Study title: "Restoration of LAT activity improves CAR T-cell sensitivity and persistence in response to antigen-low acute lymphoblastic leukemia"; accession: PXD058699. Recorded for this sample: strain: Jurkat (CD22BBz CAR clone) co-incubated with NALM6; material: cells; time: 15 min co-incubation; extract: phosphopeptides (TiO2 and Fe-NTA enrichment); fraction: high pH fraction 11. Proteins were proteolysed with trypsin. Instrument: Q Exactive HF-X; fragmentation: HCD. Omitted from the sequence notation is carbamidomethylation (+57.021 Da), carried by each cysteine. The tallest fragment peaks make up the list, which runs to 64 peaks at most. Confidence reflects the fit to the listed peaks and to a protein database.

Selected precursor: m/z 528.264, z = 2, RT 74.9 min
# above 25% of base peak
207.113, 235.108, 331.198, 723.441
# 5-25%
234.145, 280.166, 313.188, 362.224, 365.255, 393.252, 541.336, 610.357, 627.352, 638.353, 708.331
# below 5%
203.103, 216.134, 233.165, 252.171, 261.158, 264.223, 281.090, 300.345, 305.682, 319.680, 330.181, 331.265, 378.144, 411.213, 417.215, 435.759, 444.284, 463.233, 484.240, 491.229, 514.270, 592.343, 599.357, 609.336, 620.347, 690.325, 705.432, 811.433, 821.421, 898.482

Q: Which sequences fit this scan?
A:
1) SFIS(+79.97)PIPSK | 99%

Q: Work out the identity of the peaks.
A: 207.113 -> a2; 331.198 -> y3; 723.441 -> y7-H3PO4; 235.108 -> b2; 610.357 -> y6-H3PO4; 541.336 -> y5; 234.145 -> y2; 362.224 -> y7-H3PO4^2; 708.331 -> y6; 313.188 -> y3-H2O; 627.352 -> b6-H3PO4; 514.270 -> b5-H3PO4; 233.165 -> int FI-CO; 378.144 -> int IS(+79.97)P; 417.215 -> b4-H3PO4; 281.090 -> int IS(+79.97); 444.284 -> y4; 821.421 -> y7; 216.134 -> y2-H2O; 690.325 -> y6-H2O; 411.213 -> y7^2; 330.181 -> b3-H2O; 435.759 -> y8-H3PO4^2; 811.433 -> b8-H3PO4; 491.229 -> int IS(+79.97)PI; 305.682 -> y6-H3PO4^2; 261.158 -> int FI

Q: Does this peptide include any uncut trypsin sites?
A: Missed sites: 0.